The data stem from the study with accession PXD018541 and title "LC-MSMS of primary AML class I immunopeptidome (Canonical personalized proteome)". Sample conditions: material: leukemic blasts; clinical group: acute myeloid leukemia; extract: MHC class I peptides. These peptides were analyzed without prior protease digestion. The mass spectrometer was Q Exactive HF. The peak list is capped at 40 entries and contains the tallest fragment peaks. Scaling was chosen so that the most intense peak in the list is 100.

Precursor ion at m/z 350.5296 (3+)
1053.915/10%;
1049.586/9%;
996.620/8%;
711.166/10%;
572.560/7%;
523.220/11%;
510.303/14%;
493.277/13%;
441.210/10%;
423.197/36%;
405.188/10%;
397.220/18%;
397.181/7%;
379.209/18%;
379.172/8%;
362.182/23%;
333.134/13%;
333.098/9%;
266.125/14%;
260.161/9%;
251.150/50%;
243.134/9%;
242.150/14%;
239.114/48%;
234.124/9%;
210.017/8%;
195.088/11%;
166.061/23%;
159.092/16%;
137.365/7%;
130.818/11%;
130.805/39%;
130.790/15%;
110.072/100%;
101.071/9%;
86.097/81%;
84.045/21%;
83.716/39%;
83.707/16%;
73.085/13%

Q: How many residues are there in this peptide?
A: 9 residues long.

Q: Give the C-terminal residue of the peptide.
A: L/I (leucine or isoleucine).

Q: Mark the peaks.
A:
| m/z | ion |
|---|---|
| 260.161 | y2 +QL |
| 397.220 | y3 +H |
| 510.303 | y4 +I |
| 239.114 | b2 +TH |
| 441.210 | b4 +TT |
| 242.150 | y2-H2O |
| 243.134 | y2-NH3 |
| 379.209 | y3-H2O |
| 493.277 | y4-NH3 |
| 423.197 | b4-H2O |
| 251.150 | int. IH |
| 266.125 | int. HQ |
| 84.045 | imm Q-NH3 |
| 86.097 | imm L/I |
| 101.071 | imm Q |
| 110.072 | imm H |

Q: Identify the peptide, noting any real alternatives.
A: THTTVIHQL - 0.99

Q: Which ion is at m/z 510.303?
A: At m/z 510.303: y4, corresponding to the last 4 residues (IHQL), charge 1+.